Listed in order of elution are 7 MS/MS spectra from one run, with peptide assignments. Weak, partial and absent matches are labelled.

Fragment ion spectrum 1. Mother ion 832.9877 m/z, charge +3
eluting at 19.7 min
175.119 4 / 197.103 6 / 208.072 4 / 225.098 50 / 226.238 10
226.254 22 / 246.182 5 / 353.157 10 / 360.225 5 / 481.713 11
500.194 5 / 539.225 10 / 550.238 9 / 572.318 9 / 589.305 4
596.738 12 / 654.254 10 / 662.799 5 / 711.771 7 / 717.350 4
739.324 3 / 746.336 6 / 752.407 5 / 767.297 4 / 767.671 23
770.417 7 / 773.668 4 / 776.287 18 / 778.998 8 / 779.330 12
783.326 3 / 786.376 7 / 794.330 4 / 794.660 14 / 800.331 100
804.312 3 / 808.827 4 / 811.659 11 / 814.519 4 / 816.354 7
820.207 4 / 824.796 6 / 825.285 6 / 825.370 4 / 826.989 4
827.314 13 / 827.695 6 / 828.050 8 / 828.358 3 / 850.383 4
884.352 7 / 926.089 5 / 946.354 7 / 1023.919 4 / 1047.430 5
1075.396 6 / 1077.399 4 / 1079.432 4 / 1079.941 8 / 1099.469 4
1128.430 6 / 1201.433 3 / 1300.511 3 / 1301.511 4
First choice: SHQM[+15.9949]C[+57.0215]SAQEGS[+79.9663]VSKS[+79.9663]NNENVK
ID confidence: probable
Close rivals: SHQM[+15.9949]C[+57.0215]SAQEGSVS[+79.9663]KS[+79.9663]NNENVK (unlikely)
Localization is not certain.
Mass error: -1.4 ppm
Cleavages seen: 10 of 20
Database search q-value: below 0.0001
Peak identities, taking the likeliest candidate: 246.182 (y2), 360.225 (y3), 717.350 (y6), 884.352 (y7), 1099.469 (y9), 550.238 (y9²⁺), 225.098 (b2), 353.157 (b3), 500.194 (b4), 946.354 (b8), 1075.396 (b9), 786.376 (y7-H3PO4), 662.799 (y12-H3PO4²⁺), 767.297 (y13-H2O²⁺), 1023.919 (y18-H3PO4²⁺), 1128.430 (y19-NH3²⁺), 1201.433 (b11-H3PO4), 1300.511 (b12-H3PO4), 1077.399 (b19-H3PO4²⁺), 197.103 (a2), 800.331 (precursor-H3PO4³⁺), 811.659 (precursor-CH4SO³⁺), 826.989 (precursor-H2O³⁺), 827.314 (precursor-NH3³⁺), 1301.511 (b12-H3PO4 13C)

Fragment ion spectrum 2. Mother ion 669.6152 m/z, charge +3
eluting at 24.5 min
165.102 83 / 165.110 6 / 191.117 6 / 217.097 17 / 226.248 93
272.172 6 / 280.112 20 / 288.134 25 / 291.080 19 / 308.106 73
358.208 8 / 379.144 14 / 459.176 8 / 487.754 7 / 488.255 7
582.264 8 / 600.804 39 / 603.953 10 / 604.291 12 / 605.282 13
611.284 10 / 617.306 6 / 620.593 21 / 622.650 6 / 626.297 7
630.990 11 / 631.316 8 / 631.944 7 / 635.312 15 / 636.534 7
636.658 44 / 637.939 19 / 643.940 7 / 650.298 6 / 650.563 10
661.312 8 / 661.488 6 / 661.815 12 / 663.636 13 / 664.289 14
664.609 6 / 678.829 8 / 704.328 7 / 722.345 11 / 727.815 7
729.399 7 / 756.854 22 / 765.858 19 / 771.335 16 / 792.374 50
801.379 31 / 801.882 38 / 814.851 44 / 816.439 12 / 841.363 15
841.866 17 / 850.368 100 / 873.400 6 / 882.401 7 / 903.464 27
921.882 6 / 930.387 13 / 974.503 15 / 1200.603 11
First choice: FC[+57.0215]ASSSS[+79.9663]PEASSSQRPNK
ID confidence: probable
Close rivals: none
Mass error: +1.8 ppm
Cleavages seen: 11 of 17
Peak identities: 358.208 (y3), 729.399 (y6), 816.439 (y7), 903.464 (y8), 974.503 (y9), 487.754 (y9²⁺), 1200.603 (y11), 600.804 (y11²⁺), 727.815 (y13²⁺), 771.335 (y14²⁺), 814.851 (y15²⁺), 850.368 (y16²⁺), 930.387 (y17²⁺), 620.593 (y17³⁺), 308.106 (b2), 379.144 (b3), 635.312 (y12-H3PO4²⁺), 678.829 (y13-H3PO4²⁺), 722.345 (y14-H3PO4²⁺), 765.858 (y15-H3PO4²⁺), 801.379 (y16-H3PO4²⁺), 841.363 (y16-H2O²⁺), 280.112 (a2), 488.255 (y9²⁺ 13C), 801.882 (y16-H3PO4²⁺ 13C), 841.866 (y16-H2O²⁺ 13C)

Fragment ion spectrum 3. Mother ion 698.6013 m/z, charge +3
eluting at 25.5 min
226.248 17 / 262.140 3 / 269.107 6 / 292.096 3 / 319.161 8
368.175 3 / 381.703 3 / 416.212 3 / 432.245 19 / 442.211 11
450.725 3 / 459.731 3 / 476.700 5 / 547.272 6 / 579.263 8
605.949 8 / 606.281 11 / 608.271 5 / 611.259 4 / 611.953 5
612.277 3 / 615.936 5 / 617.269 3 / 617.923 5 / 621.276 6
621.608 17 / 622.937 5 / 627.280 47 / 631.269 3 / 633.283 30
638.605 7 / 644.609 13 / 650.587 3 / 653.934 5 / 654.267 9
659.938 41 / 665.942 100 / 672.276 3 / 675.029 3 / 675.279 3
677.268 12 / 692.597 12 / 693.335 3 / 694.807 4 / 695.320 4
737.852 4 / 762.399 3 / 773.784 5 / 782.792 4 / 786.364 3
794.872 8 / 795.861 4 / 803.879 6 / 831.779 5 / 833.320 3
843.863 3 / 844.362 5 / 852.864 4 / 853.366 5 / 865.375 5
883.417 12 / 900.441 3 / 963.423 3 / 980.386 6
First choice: GSM[+15.9949]NSDRS[+79.9663]FSS[+79.9663]SKDIGDK
ID confidence: possible
Close rivals: GSM[+15.9949]NS[+79.9663]DRSFSS[+79.9663]SKDIGDK (unlikely); GSM[+15.9949]NSDRS[+79.9663]FS[+79.9663]SSKDIGDK (unlikely); GSM[+15.9949]NSDRSFS[+79.9663]S[+79.9663]SKDIGDK (unlikely)
Localization is not certain.
Peak identities, taking the likeliest candidate: 262.140 (y2), 319.161 (y3), 432.245 (y4), 547.272 (y5), 762.399 (y7), 381.703 (y7²⁺), 650.587 (y16³⁺), 292.096 (b3), 831.779 (b14²⁺), 416.212 (y8-H3PO4²⁺), 459.731 (y9-H3PO4²⁺), 694.807 (y12-H3PO4²⁺), 852.864 (y15-H3PO4²⁺), 833.320 (b8-H3PO4), 980.386 (b9-H3PO4), 782.792 (b14-H3PO4²⁺), 665.942 (precursor-H3PO4³⁺), 677.268 (precursor-CH4SO³⁺), 692.597 (precursor-H2O³⁺), 853.366 (y15-H3PO4²⁺ 13C)

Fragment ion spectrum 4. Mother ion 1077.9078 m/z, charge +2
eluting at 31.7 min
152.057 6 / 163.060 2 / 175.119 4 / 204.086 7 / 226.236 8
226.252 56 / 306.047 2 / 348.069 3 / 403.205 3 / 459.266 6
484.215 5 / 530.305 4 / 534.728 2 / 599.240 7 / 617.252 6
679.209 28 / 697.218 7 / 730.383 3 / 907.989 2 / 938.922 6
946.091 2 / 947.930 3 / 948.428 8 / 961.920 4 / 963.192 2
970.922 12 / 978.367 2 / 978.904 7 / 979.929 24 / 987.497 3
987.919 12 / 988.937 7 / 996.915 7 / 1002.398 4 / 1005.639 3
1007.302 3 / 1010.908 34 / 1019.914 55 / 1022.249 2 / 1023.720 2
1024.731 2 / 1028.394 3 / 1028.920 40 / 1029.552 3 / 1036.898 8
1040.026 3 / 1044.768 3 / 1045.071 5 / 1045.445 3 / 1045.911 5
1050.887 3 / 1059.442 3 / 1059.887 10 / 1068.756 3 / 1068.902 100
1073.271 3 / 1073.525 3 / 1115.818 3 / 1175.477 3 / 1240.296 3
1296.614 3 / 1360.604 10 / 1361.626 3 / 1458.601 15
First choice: ERS[+79.9663]EDPM[+15.9949]ETSS[+79.9663]AEAGGGIR
ID confidence: possible
Close rivals: ERS[+79.9663]EDPM[+15.9949]ETS[+79.9663]SAEAGGGIR (unlikely); ERS[+79.9663]EDPM[+15.9949]ET[+79.9663]SSAEAGGGIR (unlikely)
Localization is not certain.
Taxon: Arabidopsis thaliana
Peak identities, taking the likeliest candidate: 175.119 (y1), 459.266 (y5), 530.305 (y6), 730.383 (y8), 1458.601 (y14), 697.218 (b5), 1360.604 (y14-H3PO4), 484.215 (b4-H3PO4), 599.240 (b5-H3PO4), 679.209 (b5-H2O), 1028.920 (precursor-H3PO4²⁺), 1045.911 (precursor-CH4SO²⁺), 1068.902 (precursor-H2O²⁺)

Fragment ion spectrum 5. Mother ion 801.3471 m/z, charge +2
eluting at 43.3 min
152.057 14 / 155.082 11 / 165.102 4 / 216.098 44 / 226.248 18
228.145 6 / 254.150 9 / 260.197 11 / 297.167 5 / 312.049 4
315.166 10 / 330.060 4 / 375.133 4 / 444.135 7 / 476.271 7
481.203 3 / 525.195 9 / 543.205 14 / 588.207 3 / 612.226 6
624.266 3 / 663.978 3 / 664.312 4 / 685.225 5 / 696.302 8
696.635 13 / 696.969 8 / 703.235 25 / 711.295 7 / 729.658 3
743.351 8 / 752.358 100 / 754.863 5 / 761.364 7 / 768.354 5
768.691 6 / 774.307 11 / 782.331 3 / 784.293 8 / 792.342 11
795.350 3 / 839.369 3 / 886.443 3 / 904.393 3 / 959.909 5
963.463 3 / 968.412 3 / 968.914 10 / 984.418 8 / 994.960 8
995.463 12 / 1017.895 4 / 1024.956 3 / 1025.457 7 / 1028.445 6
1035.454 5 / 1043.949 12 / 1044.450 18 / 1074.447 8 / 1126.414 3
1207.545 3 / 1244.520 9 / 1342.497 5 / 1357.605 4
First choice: RAS[+79.9663]ATWEEDSEIK
ID confidence: probable
Close rivals: none
Mass error: +1.6 ppm
Cleavages seen: 5 of 12
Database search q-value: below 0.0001
Peak identities: 260.197 (y2), 476.271 (y4), 1035.454 (y8), 1207.545 (y10), 228.145 (b2), 1126.414 (b9), 1342.497 (b11), 297.167 (b3-H3PO4), 1028.445 (b9-H3PO4), 1244.520 (b11-H3PO4), 1357.605 (b12-H3PO4), 752.358 (precursor-H3PO4²⁺), 792.342 (precursor-H2O²⁺)

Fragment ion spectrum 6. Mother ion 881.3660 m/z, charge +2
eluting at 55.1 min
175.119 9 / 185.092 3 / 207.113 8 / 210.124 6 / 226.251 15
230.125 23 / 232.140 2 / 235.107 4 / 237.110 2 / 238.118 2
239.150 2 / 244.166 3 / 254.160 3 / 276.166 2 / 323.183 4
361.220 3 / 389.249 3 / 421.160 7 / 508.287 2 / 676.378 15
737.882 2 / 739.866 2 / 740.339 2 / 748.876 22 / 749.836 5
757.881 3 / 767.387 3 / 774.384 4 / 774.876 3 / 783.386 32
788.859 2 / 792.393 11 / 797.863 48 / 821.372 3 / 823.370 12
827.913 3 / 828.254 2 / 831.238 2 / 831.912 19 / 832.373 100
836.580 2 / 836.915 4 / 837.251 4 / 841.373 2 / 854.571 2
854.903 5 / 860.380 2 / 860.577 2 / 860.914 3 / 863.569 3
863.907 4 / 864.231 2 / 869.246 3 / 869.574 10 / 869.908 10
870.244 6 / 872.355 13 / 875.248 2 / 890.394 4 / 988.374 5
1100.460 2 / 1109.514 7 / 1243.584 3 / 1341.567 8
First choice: S[+79.9663]PRPGSPC[+57.0215]S[+79.9663]PAFSVR
ID confidence: confident
Close rivals: none
Mass error: +3.8 ppm
Cleavages seen: 7 of 14
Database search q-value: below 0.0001
Peak identities: 175.119 (y1), 361.220 (y3), 508.287 (y4), 676.378 (y6), 1100.460 (y9), 1341.567 (y12), 797.863 (y14²⁺), 421.160 (b3), 1243.584 (y12-H3PO4), 740.339 (y13-H2O²⁺), 748.876 (y14-H3PO4²⁺), 788.859 (y14-H2O²⁺), 323.183 (b3-H3PO4), 821.372 (b8-H3PO4), 988.374 (b9-H3PO4), 832.373 (precursor-H3PO4²⁺), 872.355 (precursor-H2O²⁺), 185.092 (SP internal), 207.113 (FS-CO internal), 235.107 (FS internal), 254.160 (PR internal)

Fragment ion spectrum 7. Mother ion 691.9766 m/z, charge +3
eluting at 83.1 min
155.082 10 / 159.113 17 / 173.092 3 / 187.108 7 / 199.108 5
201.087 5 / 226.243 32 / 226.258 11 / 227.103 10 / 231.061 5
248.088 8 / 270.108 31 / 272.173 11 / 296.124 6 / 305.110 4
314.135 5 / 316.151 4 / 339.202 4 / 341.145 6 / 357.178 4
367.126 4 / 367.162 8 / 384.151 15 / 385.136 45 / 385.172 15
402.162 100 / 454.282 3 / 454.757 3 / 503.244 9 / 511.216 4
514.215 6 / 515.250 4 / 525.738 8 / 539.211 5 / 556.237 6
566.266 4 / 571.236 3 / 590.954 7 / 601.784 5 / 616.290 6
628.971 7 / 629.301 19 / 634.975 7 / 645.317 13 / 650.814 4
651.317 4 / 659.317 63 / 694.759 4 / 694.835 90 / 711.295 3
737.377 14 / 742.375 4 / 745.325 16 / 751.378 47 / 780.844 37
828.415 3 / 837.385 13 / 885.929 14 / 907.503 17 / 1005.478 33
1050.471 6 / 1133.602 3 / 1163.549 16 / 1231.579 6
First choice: [-17.0265]-QTTAEGSANPEPDQILS[+79.9663]PR
ID confidence: probable
Close rivals: none
Mass error: +1.3 ppm
Cleavages seen: 7 of 18
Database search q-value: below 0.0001
Peak identities: 272.173 (y2), 1005.478 (y8), 503.244 (y8²⁺), 1231.579 (y10), 616.290 (y10²⁺), 314.135 (b3), 385.172 (b4), 514.215 (b5), 571.236 (b6), 454.282 (y4-H3PO4), 907.503 (y8-H3PO4), 1133.602 (y10-H3PO4), 296.124 (b3-H2O), 367.162 (b4-H2O), 711.295 (b8-H2O), 357.178 (a4), 659.317 (precursor-H3PO4³⁺), 341.145 (NPE internal)

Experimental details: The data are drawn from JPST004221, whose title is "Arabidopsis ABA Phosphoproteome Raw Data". The sample under study is from Arabidopsis thaliana. Conditions of this sample: strain: Col-0; genotype: wild type; material: shoot; treatment: abscisic acid (ABA); dose: 50 µM; time: 90 min; extract: phosphopeptide enrichment (HAMMOC). Digestion of the proteins employed trypsin. Measured on Q Exactive (HCD).